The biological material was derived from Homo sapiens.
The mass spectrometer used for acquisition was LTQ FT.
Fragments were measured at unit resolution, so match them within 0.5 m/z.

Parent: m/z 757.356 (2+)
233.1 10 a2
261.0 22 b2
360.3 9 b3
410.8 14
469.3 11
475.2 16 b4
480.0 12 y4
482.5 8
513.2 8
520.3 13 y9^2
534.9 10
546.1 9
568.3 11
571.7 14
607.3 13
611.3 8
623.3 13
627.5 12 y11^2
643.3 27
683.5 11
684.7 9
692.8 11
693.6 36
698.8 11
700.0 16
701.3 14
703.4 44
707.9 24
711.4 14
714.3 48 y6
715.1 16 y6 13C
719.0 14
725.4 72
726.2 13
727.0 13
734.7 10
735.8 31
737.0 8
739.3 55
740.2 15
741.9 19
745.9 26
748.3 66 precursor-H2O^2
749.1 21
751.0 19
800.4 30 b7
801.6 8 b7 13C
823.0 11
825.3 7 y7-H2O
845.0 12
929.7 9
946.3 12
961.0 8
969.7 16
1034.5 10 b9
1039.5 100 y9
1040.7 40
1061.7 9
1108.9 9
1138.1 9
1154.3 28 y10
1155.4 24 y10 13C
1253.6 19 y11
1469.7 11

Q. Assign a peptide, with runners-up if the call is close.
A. M(+15.99)IVDPVEPHGEMK(+15.99)
Est. probability: 99%
Could also be: none found

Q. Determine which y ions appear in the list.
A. y4, y6, y9, y10 and y11.

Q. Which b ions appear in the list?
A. b2, b3, b4, b7 and b9.

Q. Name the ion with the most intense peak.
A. m/z 1039.5 is labelled y9, which refers to the last 9 residues (PVEPHGEMK), charge 1+.